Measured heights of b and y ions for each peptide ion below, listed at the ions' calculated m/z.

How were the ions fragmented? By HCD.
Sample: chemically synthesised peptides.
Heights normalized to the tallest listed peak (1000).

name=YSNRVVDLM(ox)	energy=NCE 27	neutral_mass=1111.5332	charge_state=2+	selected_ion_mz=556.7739
166.0532 -> I=1000 [y(1)+]
251.1026 -> I=50 [b(2)+]
261.1270 -> I=8 [b(4)++]
279.1373 -> I=292 [y(2)+]
310.6612 -> I=4 [b(5)++]
360.1954 -> I=5 [b(6)++]
365.1456 -> I=2 [b(3)+]
394.1642 -> I=135 [y(3)+]
417.7089 -> I=94 [b(7)++]
474.2509 -> I=26 [b(8)++]
493.2327 -> I=42 [y(4)+]
521.2466 -> I=79 [b(4)+]
620.3151 -> I=105 [b(5)+]
719.3835 -> I=414 [b(6)+]
748.4022 -> I=22 [y(6)+]
834.4105 -> I=710 [b(7)+]
862.4451 -> I=111 [y(7)+]
947.4945 -> I=596 [b(8)+]
949.4772 -> I=116 [y(8)+]

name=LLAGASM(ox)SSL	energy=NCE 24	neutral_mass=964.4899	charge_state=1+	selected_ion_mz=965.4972
227.1754 -> I=12 [b(2)+]
298.2125 -> I=9 [b(3)+]
306.1660 -> I=14 [y(3)+]
355.2340 -> I=20 [b(4)+]
426.2711 -> I=123 [b(5)+]
453.2014 -> I=154 [y(4)+]
513.3031 -> I=146 [b(6)+]
540.2334 -> I=538 [y(5)+]
611.2705 -> I=114 [y(6)+]
660.3385 -> I=397 [b(7)+]
668.2920 -> I=498 [y(7)+]
739.3291 -> I=1000 [y(8)+]
747.3705 -> I=396 [b(8)+]
834.4026 -> I=385 [b(9)+]
852.4131 -> I=90 [y(9)+]

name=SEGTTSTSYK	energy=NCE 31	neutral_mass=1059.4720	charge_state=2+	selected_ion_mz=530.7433
147.1128 -> I=143 [y(1)+]
217.0819 -> I=504 [b(2)+]
274.1034 -> I=67 [b(3)+]
310.1761 -> I=80 [y(2)+]
397.2082 -> I=92 [y(3)+]
498.2558 -> I=93 [y(4)+]
585.2878 -> I=167 [y(5)+]
686.3356 -> I=229 [y(6)+]
787.3832 -> I=113 [y(7)+]
844.4047 -> I=1000 [y(8)+]

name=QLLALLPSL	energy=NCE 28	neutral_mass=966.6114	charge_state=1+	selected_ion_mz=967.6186
242.1499 -> I=181 [b(2)+]
316.1867 -> I=359 [y(3)+]
355.2340 -> I=264 [b(3)+]
426.2711 -> I=672 [b(4)+]
429.2708 -> I=207 [y(4)+]
539.3552 -> I=1000 [b(5)+]
652.4392 -> I=410 [b(6)+]
836.5240 -> I=79 [b(8)+]

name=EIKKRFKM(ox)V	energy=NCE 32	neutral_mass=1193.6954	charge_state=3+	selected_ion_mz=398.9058
118.0863 -> I=599 [y(1)+]
265.1216 -> I=179 [y(2)+]
412.7442 -> I=244 [y(6)++]
465.7978 -> I=530 [b(7)++]
476.7917 -> I=812 [y(7)++]
533.3337 -> I=358 [y(8)++]
539.3155 -> I=1000 [b(8)++]
696.3862 -> I=85 [y(5)+]
824.4811 -> I=132 [y(6)+]
930.5883 -> I=70 [b(7)+]

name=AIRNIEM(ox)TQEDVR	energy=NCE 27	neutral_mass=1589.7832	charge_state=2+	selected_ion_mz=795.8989
175.1190 -> I=54 [y(1)+]
274.1874 -> I=1000 [y(2)+]
341.2296 -> I=20 [b(3)+]
389.2143 -> I=43 [y(3)+]
659.3088 -> I=20 [b(11)++]
697.3992 -> I=83 [b(6)+]
747.3632 -> I=16 [y(6)+]
894.3986 -> I=56 [y(7)+]
1023.4412 -> I=14 [y(8)+]
1202.5834 -> I=43 [b(10)+]
1317.6104 -> I=556 [b(11)+]
1416.6787 -> I=13 [b(12)+]

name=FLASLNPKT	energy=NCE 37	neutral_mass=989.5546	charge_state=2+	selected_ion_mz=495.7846
120.0655 -> I=57 [y(1)+]
248.1605 -> I=169 [y(2)+]
261.1598 -> I=425 [b(2)+]
332.1969 -> I=43 [b(3)+]
345.2133 -> I=1000 [y(3)+]
419.2289 -> I=20 [b(4)+]
436.2554 -> I=12 [b(8)++]
459.2562 -> I=178 [y(4)+]
572.3402 -> I=55 [y(5)+]
659.3723 -> I=250 [y(6)+]
730.4094 -> I=832 [y(7)+]
843.4935 -> I=129 [y(8)+]